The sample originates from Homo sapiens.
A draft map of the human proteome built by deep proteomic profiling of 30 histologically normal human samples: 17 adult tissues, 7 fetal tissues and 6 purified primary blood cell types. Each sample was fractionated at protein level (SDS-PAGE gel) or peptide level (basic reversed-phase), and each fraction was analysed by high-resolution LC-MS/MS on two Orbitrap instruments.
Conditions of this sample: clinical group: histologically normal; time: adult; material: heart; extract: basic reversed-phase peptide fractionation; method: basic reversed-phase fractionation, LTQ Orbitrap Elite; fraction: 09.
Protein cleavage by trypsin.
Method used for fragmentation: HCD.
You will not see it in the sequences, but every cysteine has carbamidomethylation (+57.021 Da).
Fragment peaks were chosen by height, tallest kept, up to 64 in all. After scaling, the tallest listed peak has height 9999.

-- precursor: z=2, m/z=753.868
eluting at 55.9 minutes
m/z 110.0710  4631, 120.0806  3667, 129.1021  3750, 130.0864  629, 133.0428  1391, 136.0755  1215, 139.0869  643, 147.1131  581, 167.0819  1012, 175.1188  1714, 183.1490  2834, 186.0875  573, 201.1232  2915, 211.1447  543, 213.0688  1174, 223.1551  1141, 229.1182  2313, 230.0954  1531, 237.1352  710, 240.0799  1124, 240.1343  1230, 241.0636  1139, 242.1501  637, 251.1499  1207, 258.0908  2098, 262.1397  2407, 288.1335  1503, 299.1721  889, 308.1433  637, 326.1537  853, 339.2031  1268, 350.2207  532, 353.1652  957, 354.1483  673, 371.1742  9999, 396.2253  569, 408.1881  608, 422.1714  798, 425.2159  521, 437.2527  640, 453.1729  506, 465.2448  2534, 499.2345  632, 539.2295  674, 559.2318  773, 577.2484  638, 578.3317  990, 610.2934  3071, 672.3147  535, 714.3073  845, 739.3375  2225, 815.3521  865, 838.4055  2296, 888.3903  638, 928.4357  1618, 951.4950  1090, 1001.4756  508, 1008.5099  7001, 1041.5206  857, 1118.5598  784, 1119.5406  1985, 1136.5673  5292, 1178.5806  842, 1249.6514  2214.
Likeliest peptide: CPIQGLVEGQSYR
How sure: 99%
Mods: only the fixed ones
Molecular formula: C64H103N19O21S
Calculated monoisotopic mass: 1505.7297 Da
From protein: Myomesin-3 (MYOM3, Q5VTT5)
Position in protein: 432-444
Taxon: Homo sapiens
Precursor neutral mass: 1505.721 Da
Peak annotations: 175.1188 [y1], 425.2159 [y3], 610.2934 [y5], 739.3375 [y6], 838.4055 [y7], 951.4950 [y8], 1008.5099 [y9], 1136.5673 [y10], 1249.6514 [y11], 258.0908 [b2], 371.1742 [b3], 499.2345 [b4], 408.1881 [y3-NH3], 1118.5598 [y10-H2O], 1119.5406 [y10-NH3], 240.0799 [b2-H2O], 353.1652 [b3-H2O], 539.2295 [b5-NH3], 133.0428 [a1], 230.0954 [a2], 183.1490 [internal-PI-CO], 186.0875 [internal-QG], 201.1232 [internal-VE-CO], 211.1447 [internal-PI], 229.1182 [internal-VE], 242.1501 [internal-IQ], 299.1721 [internal-IQG], 339.2031 [internal-PIQ], 396.2253 [internal-PIQG], 136.0755 [Y immonium]